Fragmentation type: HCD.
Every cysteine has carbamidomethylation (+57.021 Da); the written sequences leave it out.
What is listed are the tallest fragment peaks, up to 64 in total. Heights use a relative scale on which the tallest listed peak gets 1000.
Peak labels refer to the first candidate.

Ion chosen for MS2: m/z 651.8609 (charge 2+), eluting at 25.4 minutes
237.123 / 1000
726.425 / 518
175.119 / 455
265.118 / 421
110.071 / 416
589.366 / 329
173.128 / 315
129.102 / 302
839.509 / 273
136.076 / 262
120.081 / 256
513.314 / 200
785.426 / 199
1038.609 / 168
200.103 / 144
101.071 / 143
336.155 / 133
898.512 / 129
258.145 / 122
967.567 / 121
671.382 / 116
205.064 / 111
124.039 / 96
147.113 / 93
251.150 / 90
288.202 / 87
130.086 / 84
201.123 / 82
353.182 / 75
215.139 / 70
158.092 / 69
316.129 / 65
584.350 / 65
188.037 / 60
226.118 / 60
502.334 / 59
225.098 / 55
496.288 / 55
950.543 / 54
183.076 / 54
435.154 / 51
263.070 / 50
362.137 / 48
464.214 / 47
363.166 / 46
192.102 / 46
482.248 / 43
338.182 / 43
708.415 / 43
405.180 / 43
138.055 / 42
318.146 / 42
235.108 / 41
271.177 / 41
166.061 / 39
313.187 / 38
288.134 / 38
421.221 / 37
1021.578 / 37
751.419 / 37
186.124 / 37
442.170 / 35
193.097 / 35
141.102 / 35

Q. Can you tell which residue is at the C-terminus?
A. Arginine (R)

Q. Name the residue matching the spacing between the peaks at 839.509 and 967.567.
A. Between the peaks lies a gap of 128.058, matching glutamine (Q), for which the residue mass is 128.059.

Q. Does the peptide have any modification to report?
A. None.

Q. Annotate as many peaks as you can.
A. 175.119 [y1], 288.202 [y2], 502.334 [y4], 589.366 [y5], 726.425 [y6], 839.509 [y7], 967.567 [y8], 1038.609 [y9], 265.118 [b2], 336.155 [b3], 464.214 [b4], 158.092 [y1-NH3], 271.177 [y2-NH3], 708.415 [y6-H2O], 950.543 [y8-NH3], 1021.578 [y9-NH3], 318.146 [b3-H2O], 237.123 [a2], 173.128 [internal SL-CO], 200.103 [internal AQ], 201.123 [internal SL], 215.139 [internal LT], 225.098 [internal HS], 235.108 [internal YA], 251.150 [internal LH], 313.187 [internal AQL], 338.182 [internal LHS], 363.166 [internal YAQ], 101.071 [imm(Q)], 110.071 [imm(H)], 136.076 [imm(Y)]

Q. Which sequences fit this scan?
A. TYAQLHSLTLR
Estimated probability: 99%

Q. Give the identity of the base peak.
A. The ion a2 gives the peak at m/z 237.123; it corresponds to the first 2 residues (TY), charge 1+, minus CO.

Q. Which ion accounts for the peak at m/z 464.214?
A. The ion at m/z 464.214 is b4, corresponding to the first 4 residues (TYAQ), charge 1+.

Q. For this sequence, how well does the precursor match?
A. Calculated m/z: 651.8619; error: -1.5 ppm.